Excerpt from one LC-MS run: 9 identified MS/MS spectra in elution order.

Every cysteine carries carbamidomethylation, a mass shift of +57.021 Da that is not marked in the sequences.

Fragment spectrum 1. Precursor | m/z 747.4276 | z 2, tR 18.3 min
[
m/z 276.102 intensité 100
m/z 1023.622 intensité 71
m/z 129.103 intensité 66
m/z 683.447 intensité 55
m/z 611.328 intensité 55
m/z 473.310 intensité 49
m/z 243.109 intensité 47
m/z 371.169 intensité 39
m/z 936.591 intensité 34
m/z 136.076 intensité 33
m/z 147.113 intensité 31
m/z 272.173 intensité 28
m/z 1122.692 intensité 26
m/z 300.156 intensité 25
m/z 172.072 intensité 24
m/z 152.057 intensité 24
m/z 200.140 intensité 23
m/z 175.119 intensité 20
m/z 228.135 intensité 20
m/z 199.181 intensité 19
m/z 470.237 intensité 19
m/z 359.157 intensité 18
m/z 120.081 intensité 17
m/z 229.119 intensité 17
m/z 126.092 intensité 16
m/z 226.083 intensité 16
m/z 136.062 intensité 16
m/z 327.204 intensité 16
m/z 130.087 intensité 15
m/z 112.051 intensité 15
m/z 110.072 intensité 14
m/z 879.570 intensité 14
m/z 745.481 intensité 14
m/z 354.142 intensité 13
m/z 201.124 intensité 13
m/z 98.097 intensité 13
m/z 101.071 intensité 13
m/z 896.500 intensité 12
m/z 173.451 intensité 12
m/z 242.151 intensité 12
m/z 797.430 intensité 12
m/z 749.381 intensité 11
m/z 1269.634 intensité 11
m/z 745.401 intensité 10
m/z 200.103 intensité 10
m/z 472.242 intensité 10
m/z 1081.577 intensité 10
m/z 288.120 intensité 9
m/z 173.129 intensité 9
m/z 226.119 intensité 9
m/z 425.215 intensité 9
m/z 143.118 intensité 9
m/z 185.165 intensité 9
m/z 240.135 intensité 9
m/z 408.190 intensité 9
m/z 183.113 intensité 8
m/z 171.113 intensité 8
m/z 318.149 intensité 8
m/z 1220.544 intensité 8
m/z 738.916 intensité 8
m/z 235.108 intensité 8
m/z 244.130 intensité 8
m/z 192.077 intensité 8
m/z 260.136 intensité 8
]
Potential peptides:
1. NGAQVSGPVPLPTKK isolated at M+1 [very high]
Peak assignments:
y1 147.11
y4 473.31
y6 683.45
y8 879.57
y9 936.59
y10 1023.62
y11 1122.69
b2 172.07
b3 243.11
b4 371.17
b5 470.24
y1-18 129.10
y1-17 130.09
b3-17 226.08
b4-17 354.14
int(VSG-18) 226.12
int(VSG) 244.13
int(PTK) 327.20
Q immonium 101.07

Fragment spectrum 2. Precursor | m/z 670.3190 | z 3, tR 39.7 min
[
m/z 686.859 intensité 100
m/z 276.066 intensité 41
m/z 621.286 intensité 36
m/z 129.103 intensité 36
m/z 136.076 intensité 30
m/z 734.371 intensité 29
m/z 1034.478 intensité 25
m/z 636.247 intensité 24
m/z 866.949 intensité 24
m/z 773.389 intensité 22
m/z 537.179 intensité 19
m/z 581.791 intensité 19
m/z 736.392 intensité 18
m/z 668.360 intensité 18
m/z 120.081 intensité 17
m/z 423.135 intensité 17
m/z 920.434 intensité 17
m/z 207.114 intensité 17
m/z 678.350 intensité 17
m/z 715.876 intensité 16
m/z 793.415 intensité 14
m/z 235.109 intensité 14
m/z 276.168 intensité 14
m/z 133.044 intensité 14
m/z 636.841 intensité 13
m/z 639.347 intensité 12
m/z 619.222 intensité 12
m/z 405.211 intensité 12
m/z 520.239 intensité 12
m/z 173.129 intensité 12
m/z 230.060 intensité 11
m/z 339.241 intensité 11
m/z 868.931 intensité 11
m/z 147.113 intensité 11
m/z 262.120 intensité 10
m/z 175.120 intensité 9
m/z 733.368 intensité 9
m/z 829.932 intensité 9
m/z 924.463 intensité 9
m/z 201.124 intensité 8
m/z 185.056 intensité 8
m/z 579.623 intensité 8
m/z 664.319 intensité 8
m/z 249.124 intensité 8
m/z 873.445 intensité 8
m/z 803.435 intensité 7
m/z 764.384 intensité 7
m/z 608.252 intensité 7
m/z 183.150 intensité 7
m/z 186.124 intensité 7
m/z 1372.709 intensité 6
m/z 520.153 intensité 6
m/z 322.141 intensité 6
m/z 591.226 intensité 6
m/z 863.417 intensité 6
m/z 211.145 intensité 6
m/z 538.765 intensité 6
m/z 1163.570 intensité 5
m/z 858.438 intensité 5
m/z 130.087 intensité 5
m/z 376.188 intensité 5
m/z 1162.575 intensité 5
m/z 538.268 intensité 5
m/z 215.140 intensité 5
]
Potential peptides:
1. CDFNVPLKNGEITDETR isolated at M+1 [very high]
Peak assignments:
y1 175.12
y2 276.17
y3 405.21
y4 520.24
y5 621.29
y6 734.37
y7 863.42
y8 920.43
y9 1034.48
y10 1162.58
y10^2 581.79
y12 1372.71
y12^2 686.86
y13^2 736.39
y14^2 793.42
y15^2 866.95
y16^2 924.46
b2 276.07
b3 423.14
b4 537.18
b5 636.25
y12-17^2 678.35
y15-17^2 858.44
b4-17 520.15
b5-17 619.22
a1 133.04
a5 608.25
prec-17^3 664.32
int(PL-28) 183.15
int(PL) 211.15
int(IT) 215.14
int(FN) 262.12
int(PLK) 339.24
int(PLKNGE) 639.35
F immonium 120.08
y10+i 1163.57

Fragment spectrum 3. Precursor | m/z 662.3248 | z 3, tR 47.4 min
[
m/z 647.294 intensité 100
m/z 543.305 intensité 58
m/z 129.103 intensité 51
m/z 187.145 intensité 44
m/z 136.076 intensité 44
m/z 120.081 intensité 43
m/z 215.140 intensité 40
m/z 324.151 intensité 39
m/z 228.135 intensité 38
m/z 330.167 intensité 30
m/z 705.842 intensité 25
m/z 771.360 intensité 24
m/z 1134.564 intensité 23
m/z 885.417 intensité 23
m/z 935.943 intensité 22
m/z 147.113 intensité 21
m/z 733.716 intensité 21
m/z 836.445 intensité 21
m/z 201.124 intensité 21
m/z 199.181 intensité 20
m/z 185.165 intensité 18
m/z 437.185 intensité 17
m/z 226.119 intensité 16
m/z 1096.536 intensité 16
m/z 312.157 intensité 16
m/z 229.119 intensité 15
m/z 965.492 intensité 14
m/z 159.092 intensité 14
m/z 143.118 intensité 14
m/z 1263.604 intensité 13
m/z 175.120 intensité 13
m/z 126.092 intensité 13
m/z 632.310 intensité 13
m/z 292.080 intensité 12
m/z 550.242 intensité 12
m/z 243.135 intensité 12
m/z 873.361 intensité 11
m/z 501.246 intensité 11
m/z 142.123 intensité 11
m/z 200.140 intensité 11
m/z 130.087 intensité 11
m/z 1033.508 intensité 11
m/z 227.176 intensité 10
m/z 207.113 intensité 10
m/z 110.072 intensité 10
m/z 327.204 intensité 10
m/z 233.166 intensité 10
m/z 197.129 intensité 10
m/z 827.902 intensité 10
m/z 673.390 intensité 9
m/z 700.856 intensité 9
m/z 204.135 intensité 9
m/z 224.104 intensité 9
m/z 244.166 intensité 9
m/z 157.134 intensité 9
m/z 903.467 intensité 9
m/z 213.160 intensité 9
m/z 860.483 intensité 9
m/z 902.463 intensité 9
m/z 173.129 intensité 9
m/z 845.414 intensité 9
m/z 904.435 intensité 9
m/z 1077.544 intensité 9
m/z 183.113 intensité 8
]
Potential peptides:
1. ITDLMFEGTEDDLKQTK isolated at M+1 [very high]
Peak assignments:
y1 147.11
y9 1077.54
y10 1134.56
y11 1263.60
y11^2 632.31
y12^2 705.84
y13^2 771.36
y14^2 827.90
y15^2 885.42
y16^2 935.94
b2 215.14
b3 330.17
y1-18 129.10
y1-17 130.09
b2-18 197.13
b3-18 312.16
a2 187.15
F immonium 120.08

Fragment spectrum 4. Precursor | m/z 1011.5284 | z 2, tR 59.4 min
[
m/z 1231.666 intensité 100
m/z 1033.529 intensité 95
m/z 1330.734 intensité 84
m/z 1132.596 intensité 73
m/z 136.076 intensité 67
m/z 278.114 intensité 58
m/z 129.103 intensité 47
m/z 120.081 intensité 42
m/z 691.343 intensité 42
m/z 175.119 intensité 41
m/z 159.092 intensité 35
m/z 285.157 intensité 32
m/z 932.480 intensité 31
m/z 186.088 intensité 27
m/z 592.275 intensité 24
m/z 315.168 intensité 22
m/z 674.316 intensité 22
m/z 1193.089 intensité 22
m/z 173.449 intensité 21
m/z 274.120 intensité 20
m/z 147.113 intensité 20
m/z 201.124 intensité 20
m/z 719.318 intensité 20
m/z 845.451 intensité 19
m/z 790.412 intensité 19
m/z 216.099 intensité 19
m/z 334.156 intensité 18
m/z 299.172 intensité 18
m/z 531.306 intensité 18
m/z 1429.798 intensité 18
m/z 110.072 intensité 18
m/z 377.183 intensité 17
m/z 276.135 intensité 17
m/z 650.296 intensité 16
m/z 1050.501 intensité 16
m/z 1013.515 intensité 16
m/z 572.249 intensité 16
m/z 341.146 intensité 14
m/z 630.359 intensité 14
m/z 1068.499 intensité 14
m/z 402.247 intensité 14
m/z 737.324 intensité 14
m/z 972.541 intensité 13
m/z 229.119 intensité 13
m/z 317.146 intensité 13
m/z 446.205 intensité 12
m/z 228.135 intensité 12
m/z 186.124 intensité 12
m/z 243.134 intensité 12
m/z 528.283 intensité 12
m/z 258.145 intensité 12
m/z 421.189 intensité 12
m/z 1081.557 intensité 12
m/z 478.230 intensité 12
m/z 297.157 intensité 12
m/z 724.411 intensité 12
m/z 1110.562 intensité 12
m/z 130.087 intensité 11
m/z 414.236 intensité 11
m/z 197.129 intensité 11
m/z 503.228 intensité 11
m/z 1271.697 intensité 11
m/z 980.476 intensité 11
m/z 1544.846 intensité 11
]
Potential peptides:
1. YNVTNVVVVTSSQVEQVR isolated at M+1 [high]
Peak assignments:
y1 175.12
y3 402.25
y5 630.36
y7 845.45
y8 932.48
y9 1033.53
y10 1132.60
y11 1231.67
y12 1330.73
y13 1429.80
b2 278.11
b3 377.18
b4 478.23
b5 592.28
b6 691.34
b7 790.41
b6-17 674.32
int(VT) 201.12
int(TN) 216.10
int(QV) 228.14
int(VE) 229.12
int(NVT-18) 297.16
int(NVT) 315.17
int(VTNV) 414.24
Y immonium 136.08

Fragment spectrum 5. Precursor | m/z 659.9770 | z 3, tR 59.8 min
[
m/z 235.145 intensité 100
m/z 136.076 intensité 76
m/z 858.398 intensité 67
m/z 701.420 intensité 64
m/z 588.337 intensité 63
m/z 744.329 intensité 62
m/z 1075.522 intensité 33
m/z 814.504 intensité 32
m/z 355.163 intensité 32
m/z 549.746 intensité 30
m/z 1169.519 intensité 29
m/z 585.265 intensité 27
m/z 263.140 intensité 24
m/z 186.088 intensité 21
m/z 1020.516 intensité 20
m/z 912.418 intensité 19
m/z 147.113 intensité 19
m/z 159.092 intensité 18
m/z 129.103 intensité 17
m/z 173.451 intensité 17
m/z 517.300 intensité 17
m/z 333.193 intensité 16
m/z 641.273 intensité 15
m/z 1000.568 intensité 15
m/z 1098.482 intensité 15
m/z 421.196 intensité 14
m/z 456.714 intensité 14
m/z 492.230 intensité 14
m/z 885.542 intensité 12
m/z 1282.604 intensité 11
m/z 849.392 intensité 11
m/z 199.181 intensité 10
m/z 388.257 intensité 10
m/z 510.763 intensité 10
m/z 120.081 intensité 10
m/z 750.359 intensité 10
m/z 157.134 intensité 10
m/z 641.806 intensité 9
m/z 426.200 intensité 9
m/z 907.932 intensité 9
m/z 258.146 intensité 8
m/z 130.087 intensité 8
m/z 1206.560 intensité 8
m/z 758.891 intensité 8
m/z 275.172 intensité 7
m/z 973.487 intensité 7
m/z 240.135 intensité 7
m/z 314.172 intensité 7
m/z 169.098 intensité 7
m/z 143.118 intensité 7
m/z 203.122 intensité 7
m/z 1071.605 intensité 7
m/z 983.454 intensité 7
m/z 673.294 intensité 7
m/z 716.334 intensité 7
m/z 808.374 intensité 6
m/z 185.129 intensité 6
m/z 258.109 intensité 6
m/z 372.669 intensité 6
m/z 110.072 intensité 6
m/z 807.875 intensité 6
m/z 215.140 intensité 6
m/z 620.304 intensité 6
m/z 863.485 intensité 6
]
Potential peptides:
1. YVTN(deam)GVHMPTWAASEWK [very high]
Peak assignments:
y1 147.11
y2 333.19
y5 620.30
y9 1075.52
y10 1206.56
y13^2 750.36
y14^2 807.88
y15^2 858.40
y16^2 907.93
b2 263.14
y1-18 129.10
y1-17 130.09
y15-18^2 849.39
a2 235.15
H immonium 110.07
Y immonium 136.08
W immonium 159.09
y14^2+i 808.37

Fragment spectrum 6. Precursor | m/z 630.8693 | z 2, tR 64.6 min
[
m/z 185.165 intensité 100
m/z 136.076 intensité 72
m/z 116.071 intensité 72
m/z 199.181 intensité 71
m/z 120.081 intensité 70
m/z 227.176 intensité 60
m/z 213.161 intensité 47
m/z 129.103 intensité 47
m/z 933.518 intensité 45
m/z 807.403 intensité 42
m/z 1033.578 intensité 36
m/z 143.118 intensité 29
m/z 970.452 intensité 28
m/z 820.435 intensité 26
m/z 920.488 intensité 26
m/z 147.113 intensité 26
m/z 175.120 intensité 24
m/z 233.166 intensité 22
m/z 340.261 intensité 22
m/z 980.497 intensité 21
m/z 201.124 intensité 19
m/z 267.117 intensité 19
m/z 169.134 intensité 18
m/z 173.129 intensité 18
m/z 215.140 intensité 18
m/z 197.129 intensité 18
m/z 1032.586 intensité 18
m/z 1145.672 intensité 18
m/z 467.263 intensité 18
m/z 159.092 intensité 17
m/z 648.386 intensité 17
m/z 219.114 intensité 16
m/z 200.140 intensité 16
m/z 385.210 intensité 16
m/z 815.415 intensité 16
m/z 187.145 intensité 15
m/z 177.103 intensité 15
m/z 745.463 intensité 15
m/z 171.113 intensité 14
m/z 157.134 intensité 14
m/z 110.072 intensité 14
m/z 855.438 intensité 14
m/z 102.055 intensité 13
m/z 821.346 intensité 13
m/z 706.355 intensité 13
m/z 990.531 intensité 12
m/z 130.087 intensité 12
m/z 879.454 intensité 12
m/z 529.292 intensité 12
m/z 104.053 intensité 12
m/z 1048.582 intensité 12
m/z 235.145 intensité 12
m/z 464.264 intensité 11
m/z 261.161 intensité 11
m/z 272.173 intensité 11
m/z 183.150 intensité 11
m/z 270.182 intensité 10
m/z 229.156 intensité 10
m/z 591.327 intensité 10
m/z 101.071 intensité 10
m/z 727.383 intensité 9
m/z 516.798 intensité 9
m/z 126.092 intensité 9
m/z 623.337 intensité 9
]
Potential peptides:
1. ILLLTDTAFPR isolated at M+1 [high]
Peak assignments:
y1 175.12
y2 272.17
y5 591.33
y6 706.36
y7 807.40
y8 920.49
y9 1033.58
b2 227.18
b3 340.26
a2 199.18
F immonium 120.08

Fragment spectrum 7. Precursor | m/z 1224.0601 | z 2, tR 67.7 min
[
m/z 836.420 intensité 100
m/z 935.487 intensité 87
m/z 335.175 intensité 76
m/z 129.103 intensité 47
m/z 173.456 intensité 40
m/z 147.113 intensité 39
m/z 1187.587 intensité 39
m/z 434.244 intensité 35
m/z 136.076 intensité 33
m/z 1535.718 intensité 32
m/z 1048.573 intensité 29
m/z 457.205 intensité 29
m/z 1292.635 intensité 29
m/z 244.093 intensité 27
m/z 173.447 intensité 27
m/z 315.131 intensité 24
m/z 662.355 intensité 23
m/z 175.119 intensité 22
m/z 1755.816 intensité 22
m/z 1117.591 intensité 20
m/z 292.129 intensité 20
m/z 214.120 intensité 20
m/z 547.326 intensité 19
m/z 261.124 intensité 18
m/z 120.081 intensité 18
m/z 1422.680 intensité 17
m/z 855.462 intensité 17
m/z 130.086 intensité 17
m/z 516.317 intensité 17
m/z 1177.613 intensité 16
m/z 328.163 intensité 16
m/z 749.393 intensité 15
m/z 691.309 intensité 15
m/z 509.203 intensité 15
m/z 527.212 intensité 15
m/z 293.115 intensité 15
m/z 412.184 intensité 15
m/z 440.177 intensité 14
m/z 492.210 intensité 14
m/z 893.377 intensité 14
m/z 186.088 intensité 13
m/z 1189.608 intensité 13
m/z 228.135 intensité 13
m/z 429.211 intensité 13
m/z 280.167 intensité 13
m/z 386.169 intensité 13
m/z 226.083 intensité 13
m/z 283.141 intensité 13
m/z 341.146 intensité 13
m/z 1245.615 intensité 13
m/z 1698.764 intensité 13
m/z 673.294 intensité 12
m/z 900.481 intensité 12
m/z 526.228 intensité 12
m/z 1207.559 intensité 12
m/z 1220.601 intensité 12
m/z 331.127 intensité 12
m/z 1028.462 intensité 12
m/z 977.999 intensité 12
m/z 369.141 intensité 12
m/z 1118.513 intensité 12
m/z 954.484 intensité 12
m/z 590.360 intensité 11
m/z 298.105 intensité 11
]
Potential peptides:
1. AAANESFGYNEDEIVSSDIVGMK isolated at M+1 [very high]
Peak assignments:
y1 147.11
y3 335.18
y4 434.24
y5 547.33
y6 662.36
y7 749.39
y8 836.42
y9 935.49
y10 1048.57
y11 1177.61
y12 1292.64
y14 1535.72
y16 1755.82
b3 214.12
b4 328.16
b5 457.21
b7 691.31
y1-18 129.10
y1-17 130.09
y2-17 261.12
b5-17 440.18
b6-18 526.23
b6-17 527.21
b7-18 673.29
b9-18 893.38
a5 429.21
int(AN) 186.09
int(NE-18) 226.08
int(NE) 244.09
int(SFG) 292.13
int(ANE) 315.13
int(NES) 331.13
int(AANE) 386.17
F immonium 120.08
Y immonium 136.08

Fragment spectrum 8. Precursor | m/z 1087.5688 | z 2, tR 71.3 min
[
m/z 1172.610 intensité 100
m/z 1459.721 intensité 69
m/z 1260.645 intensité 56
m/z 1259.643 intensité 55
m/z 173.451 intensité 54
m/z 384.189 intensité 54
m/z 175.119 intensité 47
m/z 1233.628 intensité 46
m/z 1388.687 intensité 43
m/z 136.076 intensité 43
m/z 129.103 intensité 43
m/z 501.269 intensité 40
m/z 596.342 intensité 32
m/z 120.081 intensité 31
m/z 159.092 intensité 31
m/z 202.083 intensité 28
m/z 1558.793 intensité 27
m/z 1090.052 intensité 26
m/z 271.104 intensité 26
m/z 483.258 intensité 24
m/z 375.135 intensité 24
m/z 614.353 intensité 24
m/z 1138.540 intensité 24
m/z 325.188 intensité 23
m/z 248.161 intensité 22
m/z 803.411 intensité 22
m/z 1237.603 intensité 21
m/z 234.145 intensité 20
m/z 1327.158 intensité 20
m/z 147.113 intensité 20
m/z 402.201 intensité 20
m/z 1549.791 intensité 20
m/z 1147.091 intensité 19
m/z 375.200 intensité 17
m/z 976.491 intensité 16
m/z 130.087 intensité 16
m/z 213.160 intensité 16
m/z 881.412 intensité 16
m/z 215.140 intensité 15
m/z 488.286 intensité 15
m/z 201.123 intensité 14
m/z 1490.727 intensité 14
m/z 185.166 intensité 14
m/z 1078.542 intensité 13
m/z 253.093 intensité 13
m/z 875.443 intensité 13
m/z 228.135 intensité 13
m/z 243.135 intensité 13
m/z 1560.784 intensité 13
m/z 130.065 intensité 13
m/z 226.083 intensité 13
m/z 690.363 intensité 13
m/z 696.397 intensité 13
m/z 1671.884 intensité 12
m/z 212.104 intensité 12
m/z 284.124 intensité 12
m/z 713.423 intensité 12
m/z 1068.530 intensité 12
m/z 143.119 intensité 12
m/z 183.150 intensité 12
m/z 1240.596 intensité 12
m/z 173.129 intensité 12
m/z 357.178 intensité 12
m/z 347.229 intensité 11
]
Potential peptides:
1. NSSIVLVAESPVTGGAMALAER isolated at M+2 [very high]
Peak assignments:
y1 175.12
y3 375.20
y4 488.29
y6 690.36
y9 875.44
y10 976.49
y12 1172.61
y13 1259.64
y14 1388.69
y15 1459.72
y16 1558.79
y17 1671.88
b2 202.08
b4 402.20
b5 501.27
b6 614.35
b7 713.42
b3-18 271.10
b4-18 384.19
b5-18 483.26
b6-18 596.34
b7-17 696.40
int(SI-28) 173.13
int(IV-28) 185.17
int(SI) 201.12
int(IV) 213.16
y13+i 1260.65

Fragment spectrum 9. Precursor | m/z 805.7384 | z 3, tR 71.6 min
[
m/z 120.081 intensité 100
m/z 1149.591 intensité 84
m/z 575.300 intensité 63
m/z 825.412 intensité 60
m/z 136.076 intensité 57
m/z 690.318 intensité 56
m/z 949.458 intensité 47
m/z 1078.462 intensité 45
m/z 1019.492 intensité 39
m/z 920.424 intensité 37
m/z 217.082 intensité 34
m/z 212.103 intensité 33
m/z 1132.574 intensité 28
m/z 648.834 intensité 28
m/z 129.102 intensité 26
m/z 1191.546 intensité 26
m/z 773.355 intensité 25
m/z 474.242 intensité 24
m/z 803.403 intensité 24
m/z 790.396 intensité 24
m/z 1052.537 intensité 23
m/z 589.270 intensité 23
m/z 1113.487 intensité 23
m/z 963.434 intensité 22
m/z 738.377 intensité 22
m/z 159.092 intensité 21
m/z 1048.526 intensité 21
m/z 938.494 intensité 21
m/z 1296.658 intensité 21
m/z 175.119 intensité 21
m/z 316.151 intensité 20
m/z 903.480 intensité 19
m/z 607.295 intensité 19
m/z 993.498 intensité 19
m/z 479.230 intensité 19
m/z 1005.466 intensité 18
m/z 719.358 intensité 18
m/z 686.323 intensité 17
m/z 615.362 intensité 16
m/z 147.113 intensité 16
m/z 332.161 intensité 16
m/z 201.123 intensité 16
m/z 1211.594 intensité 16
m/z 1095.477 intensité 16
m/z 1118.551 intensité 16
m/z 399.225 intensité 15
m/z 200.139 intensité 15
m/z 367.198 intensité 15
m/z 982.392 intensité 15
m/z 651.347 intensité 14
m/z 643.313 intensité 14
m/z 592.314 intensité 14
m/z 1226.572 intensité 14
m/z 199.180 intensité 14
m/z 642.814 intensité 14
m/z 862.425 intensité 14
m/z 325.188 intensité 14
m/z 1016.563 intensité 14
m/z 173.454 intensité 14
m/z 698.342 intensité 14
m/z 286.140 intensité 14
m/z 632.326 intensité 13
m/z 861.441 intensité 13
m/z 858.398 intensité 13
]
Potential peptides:
1. SEVAGQANTFIFPNLSSGNIGYK isolated at M+1 [very high]
Peak assignments:
y1 147.11
y3 367.20
y6 651.35
y7 738.38
y8 825.41
y9 938.49
y10 1052.54
y11 1149.59
y11^2 575.30
y12 1296.66
y12^2 648.83
b2 217.08
b3 316.15
b9 858.40
b10 1005.47
b11 1118.55
y1-18 129.10
y11-17 1132.57
int(LS) 201.12
int(PN) 212.10
int(PNL) 325.19
F immonium 120.08
Y immonium 136.08

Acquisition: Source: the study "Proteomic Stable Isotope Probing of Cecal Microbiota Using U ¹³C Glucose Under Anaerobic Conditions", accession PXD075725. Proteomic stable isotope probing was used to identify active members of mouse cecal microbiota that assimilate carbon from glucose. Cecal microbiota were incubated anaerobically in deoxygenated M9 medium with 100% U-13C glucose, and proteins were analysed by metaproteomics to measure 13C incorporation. Sample details: organism: mouse cecal microbiota; treatment: 100% U-13C glucose labelling; medium: deoxygenated M9 medium with 0.3 g/L sodium thioglycolate; setting: anaerobic incubation. Protein cleavage by trypsin. Spectra from Orbitrap Fusion Lumos, fragmentation method HCD.